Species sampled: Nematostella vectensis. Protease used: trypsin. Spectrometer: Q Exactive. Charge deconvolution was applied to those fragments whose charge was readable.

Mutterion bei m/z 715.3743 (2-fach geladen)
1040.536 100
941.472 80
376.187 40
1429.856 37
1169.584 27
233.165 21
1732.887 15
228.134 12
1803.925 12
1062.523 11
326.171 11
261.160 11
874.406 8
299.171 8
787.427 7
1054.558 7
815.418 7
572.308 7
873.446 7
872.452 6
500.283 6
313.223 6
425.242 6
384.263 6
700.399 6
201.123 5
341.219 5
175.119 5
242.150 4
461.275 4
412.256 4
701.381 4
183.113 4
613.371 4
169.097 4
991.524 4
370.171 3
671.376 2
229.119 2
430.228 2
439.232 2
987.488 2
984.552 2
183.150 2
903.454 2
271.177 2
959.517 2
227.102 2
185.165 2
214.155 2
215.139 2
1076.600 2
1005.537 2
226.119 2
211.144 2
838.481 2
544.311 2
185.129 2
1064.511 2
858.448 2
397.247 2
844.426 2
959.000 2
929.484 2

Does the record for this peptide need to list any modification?
Negative.

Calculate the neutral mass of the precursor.
Multiplying (m/z − 1.00728) by 2 gives a neutral mass of 1428.734 Da.

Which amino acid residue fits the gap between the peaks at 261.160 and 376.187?
Gap of 115.027 observed, consistent with residue mass 115.027 for aspartate (D).

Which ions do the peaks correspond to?
y1 +R	175.12
y3 +TY	439.23
y6 +EYL	844.43
y7 +P	941.47
y8 +L	1054.56
y9 +D	1169.58
b2 +FL	261.16
b3 +D	376.19
b8	991.52
a2	233.17
DLP internal	326.17

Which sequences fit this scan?
  FLDLPEYLTYR 0.99

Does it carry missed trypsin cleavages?
The peptide contains none.

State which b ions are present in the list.
b2, b3 and b8.

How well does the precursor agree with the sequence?
The theoretical m/z is 715.3717, which gives an error of +3.6 ppm.

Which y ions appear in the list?
y1, y3, y6, y7, y8 and y9.